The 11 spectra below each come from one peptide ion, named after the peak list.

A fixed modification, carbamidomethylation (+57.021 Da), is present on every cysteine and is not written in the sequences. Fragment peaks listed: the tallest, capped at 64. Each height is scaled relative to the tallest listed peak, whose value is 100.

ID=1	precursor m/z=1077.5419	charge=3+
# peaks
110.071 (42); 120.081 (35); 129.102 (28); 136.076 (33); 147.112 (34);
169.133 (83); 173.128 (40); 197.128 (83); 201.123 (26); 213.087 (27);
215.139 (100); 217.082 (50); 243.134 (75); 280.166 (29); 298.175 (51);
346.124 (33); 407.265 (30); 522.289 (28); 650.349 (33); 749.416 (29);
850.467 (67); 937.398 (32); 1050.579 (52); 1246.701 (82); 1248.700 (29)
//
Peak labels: 147.112: y1 | 407.265: y3 | 522.289: y4 | 650.349: y5 | 749.416: y6 | 850.467: y7 | 1050.579: y9 | 1246.701: y11 | 243.134: b2 | 129.102: y1-H2O | 215.139: a2 | 169.133: internal VP-CO | 173.128: internal VT-CO | 197.128: internal VP | 201.123: internal VT | 217.082: internal ES | 280.166: internal PVT-H2O | 298.175: internal PVT | 346.124: internal ESE | 110.071: H immonium | 120.081: F immonium
Peptide matches:
* LESEETFILEAHDAQGDVPVTVTVQDFLK 0.90
Formula: C144H224N34O50; Calculated monoisotopic mass: 3229.6031 Da; Precursor error: +0.3 ppm; Backbone bonds with an ion: 9 of 28; Order taken from the database: L1-E2, S3-V18, P19-V20, T21-V22, F27-L28

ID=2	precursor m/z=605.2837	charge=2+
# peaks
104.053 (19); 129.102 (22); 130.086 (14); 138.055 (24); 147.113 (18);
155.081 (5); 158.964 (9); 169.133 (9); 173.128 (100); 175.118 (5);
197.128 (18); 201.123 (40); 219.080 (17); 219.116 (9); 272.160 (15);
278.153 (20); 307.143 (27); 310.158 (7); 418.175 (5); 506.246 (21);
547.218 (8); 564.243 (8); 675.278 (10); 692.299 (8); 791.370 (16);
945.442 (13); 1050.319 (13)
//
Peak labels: 147.113: y1 | 307.143: y2 | 564.243: y4 | 692.299: y5 | 791.370: y6 | 201.123: b2 | 272.160: b3 | 129.102: y1-H2O | 130.086: y1-NH3 | 418.175: y3-H2O | 547.218: y4-NH3 | 675.278: y5-NH3 | 945.442: y8-CH4SO | 173.128: a2 | 219.080: internal AM[Oxidation] | 104.053: M immonium
Peptide matches:
* SLAM[Oxidation]VQQECK 0.99
Formula: C48H84N14O18S2; Calculated monoisotopic mass: 1208.5529 Da; Precursor error: -0.1 ppm; Backbone bonds with an ion: 7 of 9; Order taken from the database: S1-L2, Q7-E8

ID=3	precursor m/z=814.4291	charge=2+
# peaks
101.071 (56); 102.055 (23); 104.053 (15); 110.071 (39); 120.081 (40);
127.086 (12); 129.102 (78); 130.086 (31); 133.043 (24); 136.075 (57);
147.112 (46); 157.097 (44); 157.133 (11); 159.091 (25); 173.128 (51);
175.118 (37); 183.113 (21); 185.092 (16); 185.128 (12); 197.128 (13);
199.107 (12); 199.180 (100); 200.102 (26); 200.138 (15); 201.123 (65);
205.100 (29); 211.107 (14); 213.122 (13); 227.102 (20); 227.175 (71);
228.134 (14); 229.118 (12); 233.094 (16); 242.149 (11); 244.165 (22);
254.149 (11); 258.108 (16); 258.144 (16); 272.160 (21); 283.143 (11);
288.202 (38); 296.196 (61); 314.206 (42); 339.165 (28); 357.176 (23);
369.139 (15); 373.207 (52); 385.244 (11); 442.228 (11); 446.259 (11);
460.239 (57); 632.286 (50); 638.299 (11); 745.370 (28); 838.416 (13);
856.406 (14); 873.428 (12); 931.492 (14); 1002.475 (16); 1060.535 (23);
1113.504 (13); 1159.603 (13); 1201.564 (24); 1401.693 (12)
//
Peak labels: 147.112: y1 | 373.207: y3 | 460.239: y4 | 632.286: y6 | 745.370: y7 | 873.428: y8 | 1002.475: y9 | 1201.564: y11 | 1401.693: y13 | 227.175: b2 | 314.206: b3 | 129.102: y1-H2O | 130.086: y1-NH3 | 258.144: y2-H2O | 442.228: y4-H2O | 856.406: y8-NH3 | 1113.504: y10-NH3 | 296.196: b3-H2O | 199.180: a2 | 254.149: internal SLA-H2O | 272.160: internal SLA | 385.244: internal LSLA | 101.071: Q immonium | 102.055: E immonium
Peptide matches:
* ILSLAQEQIGDSPEK 0.99
Formula: C70H118N18O26; Calculated monoisotopic mass: 1626.8465 Da; Precursor error: -1.7 ppm; Backbone bonds with an ion: 10 of 14; Order taken from the database: A5-Q6, G10-D11, P13-E14

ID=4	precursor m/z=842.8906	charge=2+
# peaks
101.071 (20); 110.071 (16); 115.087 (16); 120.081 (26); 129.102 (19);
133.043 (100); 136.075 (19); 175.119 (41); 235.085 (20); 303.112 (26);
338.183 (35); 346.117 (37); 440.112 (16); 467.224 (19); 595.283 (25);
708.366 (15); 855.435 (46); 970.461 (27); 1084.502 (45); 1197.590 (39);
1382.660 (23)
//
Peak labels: 175.119: y1 | 338.183: y2 | 467.224: y3 | 595.283: y4 | 708.366: y5 | 855.435: y6 | 970.461: y7 | 1084.502: y8 | 1197.590: y9 | 1382.660: y11 | 303.112: b3 | 115.087: a2 | 346.117: internal CGQ | 101.071: Q immonium | 120.081: F immonium | 133.043: C(cam) immonium | 136.075: Y immonium
Peptide matches:
* AACGQLNDFLQEYR 0.99
Formula: C72H109N21O24S; Calculated monoisotopic mass: 1683.7675 Da; Precursor error: -0.5 ppm; Backbone bonds with an ion: 10 of 13; Order taken from the database: A1-C3, G4-Q5

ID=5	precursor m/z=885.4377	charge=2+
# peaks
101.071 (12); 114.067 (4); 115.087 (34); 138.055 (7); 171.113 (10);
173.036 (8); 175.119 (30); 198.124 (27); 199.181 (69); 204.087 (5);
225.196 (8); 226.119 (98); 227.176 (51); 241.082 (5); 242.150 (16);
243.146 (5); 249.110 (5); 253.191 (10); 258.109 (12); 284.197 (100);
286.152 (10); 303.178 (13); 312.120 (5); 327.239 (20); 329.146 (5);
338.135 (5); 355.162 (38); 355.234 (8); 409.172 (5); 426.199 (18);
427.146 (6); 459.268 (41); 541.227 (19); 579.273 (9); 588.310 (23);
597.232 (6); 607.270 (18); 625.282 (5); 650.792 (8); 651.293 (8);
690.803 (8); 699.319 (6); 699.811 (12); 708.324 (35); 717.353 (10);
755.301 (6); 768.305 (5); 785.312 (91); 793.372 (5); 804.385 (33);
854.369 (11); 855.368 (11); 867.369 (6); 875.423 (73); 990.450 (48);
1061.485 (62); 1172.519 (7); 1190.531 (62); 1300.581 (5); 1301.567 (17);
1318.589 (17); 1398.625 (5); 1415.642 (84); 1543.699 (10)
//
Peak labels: 175.119: y1 | 303.178: y2 | 459.268: y4 | 588.310: y5 | 717.353: y6 | 804.385: y7 | 875.423: y8 | 990.450: y9 | 1061.485: y10 | 1190.531: y11 | 1318.589: y12 | 1415.642: y13 | 708.324: y13(2+) | 1543.699: y15 | 227.176: b2 | 284.197: b3 | 355.234: b4 | 286.152: y2-NH3 | 1172.519: y11-H2O | 1300.581: y12-H2O | 1301.567: y12-NH3 | 650.792: y12-H2O(2+) | 1398.625: y13-NH3 | 699.319: y13-H2O(2+) | 699.811: y13-NH3(2+) | 199.181: a2 | 327.239: a4 | 171.113: internal LG | 198.124: internal PQ-CO | 226.119: internal PQ | 242.150: internal LGA | 258.109: internal QE | 329.146: internal QEA | 355.162: internal PQE | 426.199: internal APQE | 541.227: internal PQEAD | 101.071: Q immonium | 651.293: y12-H2O(2+) iso1
Peptide matches:
* LLGAPQEADASEEGVQR 0.99
Formula: C73H120N22O29; Calculated monoisotopic mass: 1768.8592 Da; Precursor error: +1.0 ppm; Backbone bonds with an ion: 14 of 16; Order taken from the database: G14-V15

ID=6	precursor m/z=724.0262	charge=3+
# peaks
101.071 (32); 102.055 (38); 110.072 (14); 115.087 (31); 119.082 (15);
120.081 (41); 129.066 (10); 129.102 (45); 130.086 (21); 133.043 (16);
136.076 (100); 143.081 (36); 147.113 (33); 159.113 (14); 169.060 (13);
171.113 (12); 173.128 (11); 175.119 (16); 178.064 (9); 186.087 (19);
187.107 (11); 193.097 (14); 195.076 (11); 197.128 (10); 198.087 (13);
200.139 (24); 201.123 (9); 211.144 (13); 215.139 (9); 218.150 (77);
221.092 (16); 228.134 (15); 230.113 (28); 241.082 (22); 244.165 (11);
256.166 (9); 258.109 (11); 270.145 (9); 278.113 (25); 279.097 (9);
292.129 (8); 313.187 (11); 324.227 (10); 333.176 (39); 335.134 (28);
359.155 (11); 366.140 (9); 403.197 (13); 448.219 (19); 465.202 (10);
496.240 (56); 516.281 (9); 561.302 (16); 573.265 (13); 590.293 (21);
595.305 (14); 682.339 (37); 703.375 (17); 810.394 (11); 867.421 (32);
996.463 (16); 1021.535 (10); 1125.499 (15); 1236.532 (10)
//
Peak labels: 147.113: y1 | 218.150: y2 | 333.176: y3 | 496.240: y4 | 595.305: y5 | 682.339: y6 | 810.394: y7 | 867.421: y8 | 996.463: y9 | 1125.499: y10 | 143.081: b2 | 256.166: b3 | 313.187: b4 | 590.293: b6 | 703.375: b7 | 129.102: y1-H2O | 130.086: y1-NH3 | 200.139: y2-H2O | 201.123: y2-NH3 | 1236.532: y11-NH3 | 573.265: b6-NH3 | 115.087: a2 | 159.113: internal SV-CO | 171.113: internal LG | 186.087: internal GQ | 187.107: internal SV | 193.097: internal GY-CO | 197.128: internal LT-H2O | 215.139: internal LT | 221.092: internal GY | 228.134: internal NI | 230.113: internal TQ | 258.109: internal QE | 278.113: internal YN | 279.097: internal YD | 335.134: internal GYN | 359.155: internal TQE | 448.219: internal LGYN | 101.071: Q immonium | 102.055: E immonium | 136.076: Y immonium
Peptide matches:
* AALGYNILTQEEGQSVYDAK 0.99
Formula: C95H148N24O34; Calculated monoisotopic mass: 2169.0590 Da; Precursor error: -1.0 ppm; Backbone bonds with an ion: 15 of 19; Order taken from the database: Y5-N6, L8-Q10

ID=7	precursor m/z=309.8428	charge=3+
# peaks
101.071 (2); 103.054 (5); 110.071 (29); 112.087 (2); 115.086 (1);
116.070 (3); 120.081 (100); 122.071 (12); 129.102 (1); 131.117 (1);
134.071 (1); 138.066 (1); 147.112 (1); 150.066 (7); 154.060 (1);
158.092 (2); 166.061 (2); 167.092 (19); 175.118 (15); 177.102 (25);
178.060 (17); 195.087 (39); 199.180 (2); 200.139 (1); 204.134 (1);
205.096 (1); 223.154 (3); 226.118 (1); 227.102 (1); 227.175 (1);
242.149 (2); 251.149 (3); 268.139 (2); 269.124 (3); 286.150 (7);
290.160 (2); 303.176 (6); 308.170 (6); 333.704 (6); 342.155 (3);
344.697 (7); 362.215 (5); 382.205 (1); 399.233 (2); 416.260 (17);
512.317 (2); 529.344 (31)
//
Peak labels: 175.118: y1 | 303.176: y2 | 416.260: y3 | 529.344: y4 | 333.704: y5(2+) | 362.215: y6(2+) | 205.096: b2 | 158.092: y1-NH3 | 286.150: y2-NH3 | 399.233: y3-NH3 | 512.317: y4-NH3 | 177.102: a2 | 167.092: internal GH-CO | 195.087: internal GH | 199.180: internal LL-CO | 223.154: internal HL-CO | 227.175: internal LL | 242.149: internal LQ | 251.149: internal HL | 308.170: internal GHL | 342.155: internal FGH | 101.071: Q immonium | 110.071: H immonium | 112.087: R-NH3 immonium | 120.081: F immonium
Peptide matches:
* GFGHLLQR 0.99
Formula: C42H66N14O10; Calculated monoisotopic mass: 926.5086 Da; Precursor error: -2.2 ppm; Backbone bonds with an ion: 6 of 7; Order taken from the database: G1-F2

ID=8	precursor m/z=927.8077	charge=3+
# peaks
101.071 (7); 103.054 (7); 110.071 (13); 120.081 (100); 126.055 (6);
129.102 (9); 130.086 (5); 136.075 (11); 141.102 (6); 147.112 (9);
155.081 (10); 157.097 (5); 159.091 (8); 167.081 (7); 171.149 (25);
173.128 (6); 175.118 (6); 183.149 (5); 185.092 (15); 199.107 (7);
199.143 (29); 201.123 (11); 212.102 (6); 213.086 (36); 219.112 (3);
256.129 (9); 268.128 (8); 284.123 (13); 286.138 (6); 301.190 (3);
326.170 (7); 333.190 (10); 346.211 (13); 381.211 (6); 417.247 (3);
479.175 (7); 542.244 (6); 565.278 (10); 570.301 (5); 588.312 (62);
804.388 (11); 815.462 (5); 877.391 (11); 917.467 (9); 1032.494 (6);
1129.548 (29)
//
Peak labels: 147.112: y1 | 333.190: y2 | 588.312: y5 | 804.388: y7 | 917.467: y8 | 1032.494: y9 | 1129.548: y10 | 565.278: y10(2+) | 199.143: b2 | 346.211: b3 | 417.247: b4 | 815.462: b8 | 129.102: y1-H2O | 130.086: y1-NH3 | 570.301: y5-H2O | 171.149: a2 | 155.081: internal PG | 173.128: internal SI-CO | 185.092: internal PD-CO | 199.107: internal PT | 201.123: internal SI | 213.086: internal PD | 219.112: internal FA | 256.129: internal PGT | 268.128: internal PTS-H2O | 284.123: internal EPG | 286.138: internal PTS | 326.170: internal IPD | 479.175: internal FTDD | 542.244: internal PDISE | 120.081: F immonium | 159.091: W immonium
Peptide matches:
* VVFAPTSIFTDDFVIPDISEPGTWK 0.90
Formula: C132H193N27O39; Calculated monoisotopic mass: 2780.3949 Da; Precursor error: +2.3 ppm; Backbone bonds with an ion: 11 of 24; Order taken from the database: P5-I8, F9-I15, S19-E20, P21-T23

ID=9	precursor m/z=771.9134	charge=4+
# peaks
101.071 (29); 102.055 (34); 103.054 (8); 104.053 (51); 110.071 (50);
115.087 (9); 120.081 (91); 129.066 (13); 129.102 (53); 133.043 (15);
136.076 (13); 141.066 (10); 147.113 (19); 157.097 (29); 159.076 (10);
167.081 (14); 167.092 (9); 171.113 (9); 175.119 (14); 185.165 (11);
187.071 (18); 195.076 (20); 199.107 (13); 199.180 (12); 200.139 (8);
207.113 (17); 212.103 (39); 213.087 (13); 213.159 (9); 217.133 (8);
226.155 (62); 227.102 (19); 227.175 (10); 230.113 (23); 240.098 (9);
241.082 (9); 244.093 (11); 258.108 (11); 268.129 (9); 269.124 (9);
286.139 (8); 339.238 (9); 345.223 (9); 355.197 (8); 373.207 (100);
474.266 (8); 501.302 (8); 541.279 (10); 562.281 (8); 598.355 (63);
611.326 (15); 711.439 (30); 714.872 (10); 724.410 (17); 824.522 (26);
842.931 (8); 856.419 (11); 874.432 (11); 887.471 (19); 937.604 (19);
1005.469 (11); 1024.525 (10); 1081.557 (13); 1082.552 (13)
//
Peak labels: 147.113: y1 | 373.207: y3 | 501.302: y4 | 598.355: y5 | 711.439: y6 | 824.522: y7 | 937.604: y8 | 157.097: b2 | 286.139: b3 | 355.197: y3-H2O | 268.129: b3-H2O | 129.102: a2 | 141.066: internal GT-H2O | 159.076: internal GT | 185.165: internal VL-CO | 187.071: internal GE | 199.107: internal PE-CO | 199.180: internal LI-CO | 212.103: internal TQ-H2O | 213.159: internal VL | 226.155: internal PK | 227.102: internal PE | 227.175: internal LI | 230.113: internal TQ | 244.093: internal GEG | 339.238: internal LPK | 101.071: Q immonium | 102.055: E immonium | 104.053: M immonium | 120.081: F immonium
Peptide matches:
* VGEGTQVLEMPFKGDDITMVLILPKPEK 0.90
Formula: C139H230N32O42S2; Calculated monoisotopic mass: 3083.6287 Da; Precursor error: -1.4 ppm; Backbone bonds with an ion: 9 of 27; Order taken from the database: V1-G2, G4-V20, P26-E27

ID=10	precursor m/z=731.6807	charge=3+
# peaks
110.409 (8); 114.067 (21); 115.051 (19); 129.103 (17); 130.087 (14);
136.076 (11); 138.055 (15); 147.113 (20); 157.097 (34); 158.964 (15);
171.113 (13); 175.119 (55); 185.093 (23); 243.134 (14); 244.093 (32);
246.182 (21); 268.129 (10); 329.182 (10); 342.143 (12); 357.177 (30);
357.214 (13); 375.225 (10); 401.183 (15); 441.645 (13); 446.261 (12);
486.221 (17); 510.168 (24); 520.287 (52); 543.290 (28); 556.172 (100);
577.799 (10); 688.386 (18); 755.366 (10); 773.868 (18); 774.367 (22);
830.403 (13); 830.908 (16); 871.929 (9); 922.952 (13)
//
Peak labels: 175.119: y1 | 543.290: y5 | 755.366: y7 | 520.287: y9(2+) | 577.799: y10(2+) | 773.868: y13(2+) | 830.403: y14(2+) | 185.093: b2 | 268.129: b3-H2O | 157.097: a2 | 136.076: Y immonium | 774.367: y13(2+) iso1 | 830.908: y14(2+) iso1
Peptide matches:
* SPTTM[Oxidation]IYNDDKRPDGVPDR 0.90
Formula: C91H145N27O34S; Calculated monoisotopic mass: 2192.0168 Da; Precursor error: +1.6 ppm; Backbone bonds with an ion: 8 of 18; Order taken from the database: S1-P2, T3-M5, Y7-D9, K11-R12, P13-D14, G15-D18

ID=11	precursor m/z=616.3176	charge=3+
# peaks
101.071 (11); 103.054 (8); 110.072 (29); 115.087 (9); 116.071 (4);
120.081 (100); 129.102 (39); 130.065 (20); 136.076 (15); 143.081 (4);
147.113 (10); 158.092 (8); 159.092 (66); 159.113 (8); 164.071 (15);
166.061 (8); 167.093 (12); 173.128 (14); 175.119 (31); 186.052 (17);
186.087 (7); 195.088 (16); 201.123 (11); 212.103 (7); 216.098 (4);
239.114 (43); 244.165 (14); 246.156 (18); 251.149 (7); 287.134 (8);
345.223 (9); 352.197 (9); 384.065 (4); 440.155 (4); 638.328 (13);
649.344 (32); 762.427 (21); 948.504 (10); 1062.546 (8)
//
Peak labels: 175.119: y1 | 649.344: y5 | 762.427: y6 | 948.504: y7 | 1062.546: y8 | 239.114: b2 | 352.197: b3 | 638.328: b6 | 158.092: y1-NH3 | 173.128: internal LS-CO | 186.087: internal NA | 201.123: internal LS | 216.098: internal TN | 251.149: internal HI | 287.134: internal TNA | 101.071: Q immonium | 110.072: H immonium | 120.081: F immonium | 159.092: W immonium
Peptide matches:
* THITNAFNWLSMKQR 0.99
Formula: C82H127N25O22S; Calculated monoisotopic mass: 1845.9308 Da; Precursor error: +0.1 ppm; Backbone bonds with an ion: 8 of 14; Order taken from the database: T1-H2, T4-A6, S11-Q14

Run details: The sample was obtained from Rattus norvegicus. Proteolytic enzyme: trypsin.